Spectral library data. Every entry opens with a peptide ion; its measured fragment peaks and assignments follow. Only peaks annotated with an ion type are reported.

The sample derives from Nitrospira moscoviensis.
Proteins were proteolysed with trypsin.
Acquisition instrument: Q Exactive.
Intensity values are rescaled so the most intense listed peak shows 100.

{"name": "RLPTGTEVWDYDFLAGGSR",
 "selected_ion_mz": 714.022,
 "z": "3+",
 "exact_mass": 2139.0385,
 "ms2": [
  {"mz": 157.108, "intensity": 8, "label": "y1-H2O"},
  {"mz": 158.092, "intensity": 14, "label": "y1-NH3"},
  {"mz": 159.092, "intensity": 100, "label": "Imm-W"},
  {"mz": 175.120, "intensity": 51, "label": "y1"},
  {"mz": 183.149, "intensity": 18, "label": "internal LP-CO"},
  {"mz": 185.128, "intensity": 10, "label": "internal LA"},
  {"mz": 211.144, "intensity": 14, "label": "internal LP"},
  {"mz": 235.108, "intensity": 8, "label": "internal DF-CO"},
  {"mz": 251.102, "intensity": 25, "label": "internal DY-CO"},
  {"mz": 263.103, "intensity": 15, "label": "internal DF"},
  {"mz": 270.193, "intensity": 15, "label": "b2"},
  {"mz": 279.098, "intensity": 16, "label": "internal DY"},
  {"mz": 302.114, "intensity": 22, "label": "internal WD"},
  {"mz": 319.173, "intensity": 11, "label": "y3"},
  {"mz": 359.168, "intensity": 13, "label": "y4-NH3"},
  {"mz": 376.194, "intensity": 66, "label": "y4"},
  {"mz": 394.123, "intensity": 9, "label": "internal DYD"},
  {"mz": 430.206, "intensity": 9, "label": "y5-NH3"},
  {"mz": 447.231, "intensity": 86, "label": "y5"},
  {"mz": 468.295, "intensity": 10, "label": "b4"},
  {"mz": 560.318, "intensity": 48, "label": "y6"},
  {"mz": 626.365, "intensity": 14, "label": "b6"},
  {"mz": 707.386, "intensity": 64, "label": "y7"},
  {"mz": 727.408, "intensity": 21, "label": "a7"},
  {"mz": 755.407, "intensity": 99, "label": "b7"},
  {"mz": 822.413, "intensity": 52, "label": "y8"},
  {"mz": 826.482, "intensity": 29, "label": "a8"},
  {"mz": 854.476, "intensity": 66, "label": "b8"},
  {"mz": 985.479, "intensity": 37, "label": "y9"},
  {"mz": 1012.564, "intensity": 8, "label": "a9"},
  {"mz": 1040.555, "intensity": 10, "label": "b9"},
  {"mz": 1100.499, "intensity": 33, "label": "y10"},
  {"mz": 1155.578, "intensity": 32, "label": "b10"},
  {"mz": 1286.577, "intensity": 19, "label": "y11"}
]}
Probability correct: 99%

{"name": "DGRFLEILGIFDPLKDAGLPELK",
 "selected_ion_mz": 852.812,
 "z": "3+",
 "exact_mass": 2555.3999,
 "ms2": [
  {"mz": 183.150, "intensity": 25, "label": "internal PL-CO"},
  {"mz": 199.108, "intensity": 12, "label": "internal PE-CO"},
  {"mz": 211.144, "intensity": 14, "label": "internal PL"},
  {"mz": 227.103, "intensity": 37, "label": "internal PE"},
  {"mz": 242.187, "intensity": 14, "label": "y2-H2O"},
  {"mz": 244.093, "intensity": 10, "label": "internal DAG"},
  {"mz": 244.129, "intensity": 10, "label": "internal KD"},
  {"mz": 260.197, "intensity": 60, "label": "y2"},
  {"mz": 339.240, "intensity": 9, "label": "internal PLK"},
  {"mz": 357.178, "intensity": 9, "label": "internal DAGL"},
  {"mz": 372.189, "intensity": 12, "label": "internal KDAG"},
  {"mz": 454.270, "intensity": 7, "label": "internal DPLK"},
  {"mz": 485.783, "intensity": 10, "label": "y9 2+"},
  {"mz": 486.292, "intensity": 82, "label": "y4"},
  {"mz": 501.276, "intensity": 8, "label": "b9 2+"},
  {"mz": 582.328, "intensity": 9, "label": "internal PLKDAG"},
  {"mz": 589.310, "intensity": 7, "label": "b5"},
  {"mz": 590.851, "intensity": 26, "label": "y11 2+"},
  {"mz": 656.401, "intensity": 12, "label": "y6"},
  {"mz": 718.353, "intensity": 38, "label": "b6"},
  {"mz": 727.437, "intensity": 23, "label": "y7"},
  {"mz": 831.436, "intensity": 39, "label": "b7"},
  {"mz": 842.462, "intensity": 41, "label": "y8"},
  {"mz": 915.494, "intensity": 8, "label": "b16 2+"},
  {"mz": 944.520, "intensity": 28, "label": "b8"},
  {"mz": 970.559, "intensity": 26, "label": "y9"},
  {"mz": 979.524, "intensity": 6, "label": "b18 2+"},
  {"mz": 1001.542, "intensity": 80, "label": "b9"},
  {"mz": 1083.647, "intensity": 8, "label": "y10"},
  {"mz": 1086.631, "intensity": 19, "label": "a10"},
  {"mz": 1114.628, "intensity": 32, "label": "b10"},
  {"mz": 1180.696, "intensity": 31, "label": "y11"},
  {"mz": 1233.695, "intensity": 10, "label": "a11"},
  {"mz": 1261.695, "intensity": 23, "label": "b11"},
  {"mz": 1295.731, "intensity": 7, "label": "y12"},
  {"mz": 1376.724, "intensity": 100, "label": "b12"},
  {"mz": 1442.796, "intensity": 8, "label": "y13"},
  {"mz": 1558.869, "intensity": 7, "label": "a14"},
  {"mz": 1586.859, "intensity": 11, "label": "b14"}
]}
Probability correct: 99%

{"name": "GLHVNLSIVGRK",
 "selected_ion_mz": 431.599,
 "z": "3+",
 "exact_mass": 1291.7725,
 "ms2": [
  {"mz": 110.072, "intensity": 98, "label": "Imm-H"},
  {"mz": 112.088, "intensity": 11, "label": "Imm-R-NH3"},
  {"mz": 129.103, "intensity": 82, "label": "y1-H2O"},
  {"mz": 130.087, "intensity": 22, "label": "y1-NH3"},
  {"mz": 143.118, "intensity": 24, "label": "a2"},
  {"mz": 147.113, "intensity": 22, "label": "y1"},
  {"mz": 290.162, "intensity": 17, "label": "b3-H2O"},
  {"mz": 308.172, "intensity": 40, "label": "b3"},
  {"mz": 360.236, "intensity": 51, "label": "y3"},
  {"mz": 407.241, "intensity": 13, "label": "b4"},
  {"mz": 459.305, "intensity": 100, "label": "y4"},
  {"mz": 521.284, "intensity": 26, "label": "b5"},
  {"mz": 572.391, "intensity": 33, "label": "y5"},
  {"mz": 634.366, "intensity": 15, "label": "b6"},
  {"mz": 659.421, "intensity": 22, "label": "y6"},
  {"mz": 703.389, "intensity": 12, "label": "b7-H2O"},
  {"mz": 721.396, "intensity": 14, "label": "b7"}
]}
Probability correct: 99%

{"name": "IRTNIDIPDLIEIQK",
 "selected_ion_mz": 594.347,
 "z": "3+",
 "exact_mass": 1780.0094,
 "ms2": [
  {"mz": 129.103, "intensity": 36, "label": "y1-H2O"},
  {"mz": 130.087, "intensity": 11, "label": "y1-NH3"},
  {"mz": 147.113, "intensity": 19, "label": "y1"},
  {"mz": 257.161, "intensity": 5, "label": "y2-H2O"},
  {"mz": 258.146, "intensity": 8, "label": "y2-NH3"},
  {"mz": 275.172, "intensity": 8, "label": "y2"},
  {"mz": 326.171, "intensity": 16, "label": "internal DIP"},
  {"mz": 356.220, "intensity": 5, "label": "internal LIE"},
  {"mz": 388.258, "intensity": 8, "label": "y3"},
  {"mz": 439.256, "intensity": 4, "label": "internal IDIP"},
  {"mz": 478.281, "intensity": 5, "label": "y8 2+"},
  {"mz": 485.286, "intensity": 14, "label": "b4"},
  {"mz": 517.299, "intensity": 11, "label": "y4"},
  {"mz": 568.298, "intensity": 11, "label": "internal PDLIE"},
  {"mz": 630.384, "intensity": 6, "label": "y5"},
  {"mz": 713.395, "intensity": 100, "label": "b6"},
  {"mz": 743.467, "intensity": 10, "label": "y6"},
  {"mz": 826.477, "intensity": 10, "label": "b7"},
  {"mz": 858.499, "intensity": 11, "label": "y7"},
  {"mz": 955.545, "intensity": 11, "label": "y8"}
]}
Probability correct: 99%